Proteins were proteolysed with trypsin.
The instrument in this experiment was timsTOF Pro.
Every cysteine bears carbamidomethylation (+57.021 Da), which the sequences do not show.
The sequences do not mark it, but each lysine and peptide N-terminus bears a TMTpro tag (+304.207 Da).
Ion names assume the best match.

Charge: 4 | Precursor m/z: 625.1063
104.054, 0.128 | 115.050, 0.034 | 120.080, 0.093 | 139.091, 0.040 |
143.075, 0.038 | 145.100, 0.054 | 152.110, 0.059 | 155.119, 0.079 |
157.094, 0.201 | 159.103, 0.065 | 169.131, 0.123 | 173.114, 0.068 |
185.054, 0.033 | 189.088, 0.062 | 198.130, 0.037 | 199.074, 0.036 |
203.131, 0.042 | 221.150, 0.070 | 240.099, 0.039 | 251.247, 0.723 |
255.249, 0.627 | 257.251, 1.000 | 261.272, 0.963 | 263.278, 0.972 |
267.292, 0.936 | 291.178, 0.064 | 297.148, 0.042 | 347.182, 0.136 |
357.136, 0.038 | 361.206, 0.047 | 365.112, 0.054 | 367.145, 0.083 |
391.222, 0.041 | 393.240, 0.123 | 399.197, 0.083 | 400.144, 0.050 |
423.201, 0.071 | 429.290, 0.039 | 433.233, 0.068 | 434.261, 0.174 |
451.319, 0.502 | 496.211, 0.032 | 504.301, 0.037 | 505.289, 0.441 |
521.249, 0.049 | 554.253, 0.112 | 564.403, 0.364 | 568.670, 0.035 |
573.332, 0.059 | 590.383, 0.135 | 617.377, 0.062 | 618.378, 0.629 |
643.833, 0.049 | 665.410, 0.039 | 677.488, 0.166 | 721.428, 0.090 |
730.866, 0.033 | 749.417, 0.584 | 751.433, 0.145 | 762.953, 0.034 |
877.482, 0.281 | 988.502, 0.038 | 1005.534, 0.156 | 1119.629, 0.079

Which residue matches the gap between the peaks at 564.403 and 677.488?
The two peaks differ by 113.085; this matches leucine or isoleucine (L/I), residue mass 113.084.

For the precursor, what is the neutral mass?
2496.396 Da; that is (m/z − 1.00728) times 4.

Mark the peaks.
y(1) +K 451.319 | y(2) +L 564.403 | y(3) +L 677.488 | b(1) +E 434.261 | b(2) +A 505.289 | b(3) +L 618.378 | b(4) +M 749.417 | b(5) +Q 877.482 | b(6) +Q 1005.534 | b(6)-NH3 988.502 | a(3) 590.383 | Imm-M 104.054

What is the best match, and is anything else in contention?
- EALMQQLNSESLTALLK 0.99

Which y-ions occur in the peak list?
y1, y2 and y3.